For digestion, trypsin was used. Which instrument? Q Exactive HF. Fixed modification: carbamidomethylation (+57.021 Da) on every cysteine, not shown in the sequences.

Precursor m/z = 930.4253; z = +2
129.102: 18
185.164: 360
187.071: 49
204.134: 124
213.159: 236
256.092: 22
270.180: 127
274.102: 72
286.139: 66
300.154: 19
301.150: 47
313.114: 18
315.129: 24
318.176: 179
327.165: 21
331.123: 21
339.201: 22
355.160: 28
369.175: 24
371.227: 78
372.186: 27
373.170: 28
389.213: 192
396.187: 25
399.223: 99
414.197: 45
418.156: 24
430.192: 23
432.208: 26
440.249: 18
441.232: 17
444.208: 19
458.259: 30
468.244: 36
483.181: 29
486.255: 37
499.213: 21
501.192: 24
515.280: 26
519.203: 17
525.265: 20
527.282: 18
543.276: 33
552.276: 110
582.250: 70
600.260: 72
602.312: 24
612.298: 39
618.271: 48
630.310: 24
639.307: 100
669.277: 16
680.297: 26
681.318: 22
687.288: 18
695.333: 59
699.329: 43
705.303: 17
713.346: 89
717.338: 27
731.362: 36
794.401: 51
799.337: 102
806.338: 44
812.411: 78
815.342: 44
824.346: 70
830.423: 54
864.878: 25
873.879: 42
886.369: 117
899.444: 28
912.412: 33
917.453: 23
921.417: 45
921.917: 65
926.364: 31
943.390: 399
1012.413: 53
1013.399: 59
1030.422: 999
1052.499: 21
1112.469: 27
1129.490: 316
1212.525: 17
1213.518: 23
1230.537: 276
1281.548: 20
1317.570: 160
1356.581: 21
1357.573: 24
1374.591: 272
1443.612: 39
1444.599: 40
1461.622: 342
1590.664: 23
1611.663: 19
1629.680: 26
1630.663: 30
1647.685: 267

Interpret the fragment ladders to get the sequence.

Taking the precursor at m/z 930.4253 with its charge of 2+, we get a neutral mass of 1858.836 Da.

y fragments, read from the C-terminus, starting with one water and one proton (19.018):
y2 204.134: +185.116 = a gap (could be G + K, in either order)
y3 318.176: +114.042 = N
y4 389.213: +71.037 = A
y5 552.276: +163.063 = Y
y6 639.307: +87.031 = S
y7 799.337: +160.030 = C(+57.02)
y8 886.369: +87.032 = S
y9 943.390: +57.021 = G
y10 1030.422: +87.032 = S
y11 1129.490: +99.068 = V
y12 1230.537: +101.047 = T
y13 1317.570: +87.033 = S
y14 1374.591: +57.021 = G
y15 1461.622: +87.031 = S
y16 1590.664: +129.042 = E
y17 1647.685: +57.021 = G
What is left from the last y ion to MH+: 212.16 = a gap (could be L/I + V, in either order)

b series | from N-terminus | start H+ (1.007):
b2 213.159: +212.152 = a gap (could be L/I + V, in either order)
b3 270.180: +57.021 = G
b4 399.223: +129.043 = E
b5 486.255: +87.032 = S
b6 543.276: +57.021 = G
b7 630.310: +87.034 = S
b9 830.423: +200.113 = a gap (could be L/I + S, or T + V, in either order)
b10 917.453: +87.030 = S

Together the steps give {212.152}GESGSTVSGSCSYAN{185.116}, with each open stretch written as its mass.

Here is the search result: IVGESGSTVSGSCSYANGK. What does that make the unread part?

212.152 = IV (calculated 212.152)
185.116 = GK (calculated 185.116)
The peptide's calculated mass is 1858.837 Da.

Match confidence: 0.99
Peak labels:
- y10, 1030.42
- y9, 943.39
- a2, 185.16
- y15, 1461.62
- y11, 1129.49
- y12, 1230.54
- y14, 1374.59
- y17, 1647.69
- b2, 213.16
- y4, 389.21
- y3, 318.18
- y13, 1317.57
- b3, 270.18
- y2, 204.13
- y8, 886.37
- y5, 552.28
- y7, 799.34
- y6, 639.31
- b4, 399.22
- b8-H2O, 713.35
- b9-H2O, 812.41
- a4, 371.23
- internal-GES, 274.10
- y17^2+, 824.35
- internal-VGE, 286.14
- p-NH3^2+, 921.92
- y10-NH3, 1013.40
- b9, 830.42
- y10-H2O, 1012.41
- internal-GE, 187.07
- y3-NH3, 301.15
- p-H2O^2+, 921.42
- y17-H2O^2+, 815.34
- y18^2+, 873.88
- y15-NH3, 1444.60
- b7-H2O, 612.30
- y15-H2O, 1443.61
- b5, 486.26
- b5-H2O, 468.24
- b6, 543.28
- y9-NH3, 926.36
- a5, 458.26
- y17-NH3, 1630.66
- b10-H2O, 899.44
- internal-VGES, 373.17
- y11-NH3, 1112.47
- y4-NH3, 372.19
- a6, 515.28
- y17-H2O, 1629.68
- y18-H2O^2+, 864.88
- b7, 630.31
- a7, 602.31
- y14-NH3, 1357.57
- y16, 1590.66
- b10, 917.45
- y12-NH3, 1213.52
- internal-GES-H2O, 256.09
- internal-GESG, 331.12
- y14-H2O, 1356.58
- b6-H2O, 525.27
- y1-H2O, 129.10
- y12-H2O, 1212.53